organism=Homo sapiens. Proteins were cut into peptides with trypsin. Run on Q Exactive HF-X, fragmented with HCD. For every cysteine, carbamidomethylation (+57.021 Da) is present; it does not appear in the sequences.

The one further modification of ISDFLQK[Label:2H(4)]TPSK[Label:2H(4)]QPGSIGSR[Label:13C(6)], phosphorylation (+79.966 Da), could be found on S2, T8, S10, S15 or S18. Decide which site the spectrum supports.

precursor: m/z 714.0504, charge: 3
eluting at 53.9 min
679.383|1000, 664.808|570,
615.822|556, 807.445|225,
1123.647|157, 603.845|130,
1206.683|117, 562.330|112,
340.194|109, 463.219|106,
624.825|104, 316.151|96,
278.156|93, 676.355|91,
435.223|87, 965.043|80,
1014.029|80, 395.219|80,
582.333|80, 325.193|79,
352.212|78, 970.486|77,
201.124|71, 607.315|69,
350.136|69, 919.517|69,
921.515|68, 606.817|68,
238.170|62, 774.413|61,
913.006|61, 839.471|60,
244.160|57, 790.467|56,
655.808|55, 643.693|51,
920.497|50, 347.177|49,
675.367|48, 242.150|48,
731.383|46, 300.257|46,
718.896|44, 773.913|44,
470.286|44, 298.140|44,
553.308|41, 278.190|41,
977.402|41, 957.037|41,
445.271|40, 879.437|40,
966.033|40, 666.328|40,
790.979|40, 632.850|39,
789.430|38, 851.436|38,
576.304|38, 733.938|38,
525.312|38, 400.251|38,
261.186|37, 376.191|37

Assigned site T8: ISDFLQK[Label:2H(4)]T[Phospho]PSK[Label:2H(4)]QPGSIGSR[Label:13C(6)]. For y11++ at 562.330 and y11+ at 1123.647, T8 gives a match and placement on S10 gives none. The fragment evidence, b2+ at 201.124, b3+ at 316.151 and b4+ at 463.219, agrees with T8 but not with S2. A modification at T8 accounts for y7+ at 679.383, y8+ at 807.445 and y11+ at 1123.647, whereas one at S15 does not.

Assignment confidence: near certain, 99%
Matched peaks:
b2+	201.124
int. LQ	242.150
int. QK[Label:2H(4)]	261.186
b3-H2O+	298.140
b3+	316.151
y3+	325.193
y7++	340.194
int. SDF	350.136
y8-H2O++	395.219
a4+	435.223
int. PSK[Label:2H(4)]Q	445.271
b4+	463.219
y9++	470.286
y5+	525.312
y11++	562.330
b5+	576.304
y6+	582.333
y12-H3PO4++	603.845
y18+++	676.355
y7+	679.383
y13++	718.896
b12++	731.383
y14-H3PO4++	733.938
y14-H2O++	773.913
y14-NH3++	774.413
y8-H2O+	789.430
y8+	807.445
y15++	839.471
y16++	913.006
b8-H3PO4+	919.517
y17-H3PO4++	921.515
y18-H3PO4++	965.043
y18++	1014.029
y11+	1123.647
y12-H3PO4+	1206.683